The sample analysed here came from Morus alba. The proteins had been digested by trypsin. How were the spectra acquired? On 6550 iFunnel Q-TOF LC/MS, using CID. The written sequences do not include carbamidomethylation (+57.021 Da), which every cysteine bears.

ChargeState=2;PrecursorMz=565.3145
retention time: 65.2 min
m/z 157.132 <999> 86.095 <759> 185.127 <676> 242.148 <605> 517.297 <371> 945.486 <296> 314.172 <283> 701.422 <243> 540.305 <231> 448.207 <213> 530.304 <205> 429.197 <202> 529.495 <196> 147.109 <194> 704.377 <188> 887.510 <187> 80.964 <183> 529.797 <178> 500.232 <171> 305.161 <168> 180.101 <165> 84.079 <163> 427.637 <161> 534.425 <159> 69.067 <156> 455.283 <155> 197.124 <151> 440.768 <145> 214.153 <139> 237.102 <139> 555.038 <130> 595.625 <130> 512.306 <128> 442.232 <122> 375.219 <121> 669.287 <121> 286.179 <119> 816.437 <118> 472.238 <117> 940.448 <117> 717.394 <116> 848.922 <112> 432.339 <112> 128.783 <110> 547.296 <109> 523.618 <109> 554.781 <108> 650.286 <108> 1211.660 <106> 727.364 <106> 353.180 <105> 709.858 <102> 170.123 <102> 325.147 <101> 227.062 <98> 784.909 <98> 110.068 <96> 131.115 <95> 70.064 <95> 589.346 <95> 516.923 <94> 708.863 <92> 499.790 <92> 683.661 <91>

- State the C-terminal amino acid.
  K, lysine.

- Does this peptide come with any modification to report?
  The answer is no.

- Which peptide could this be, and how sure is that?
    ALEDAIAALDK - 0.90

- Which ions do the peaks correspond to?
  m/z 84.079: imm. K-NH3
m/z 86.095: imm. L/I
m/z 157.132: a2
m/z 185.127: b2
m/z 286.179: a3
m/z 314.172: b3
m/z 375.219: y3
m/z 429.197: b4
m/z 472.238: a5
m/z 500.232: b5
m/z 517.297: y5
m/z 529.797: y10++
m/z 701.422: y7
m/z 816.437: y8
m/z 945.486: y9

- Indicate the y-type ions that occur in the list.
  y3, y5, y7, y8, y9 and y10.

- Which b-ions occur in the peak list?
  b2, b3, b4 and b5.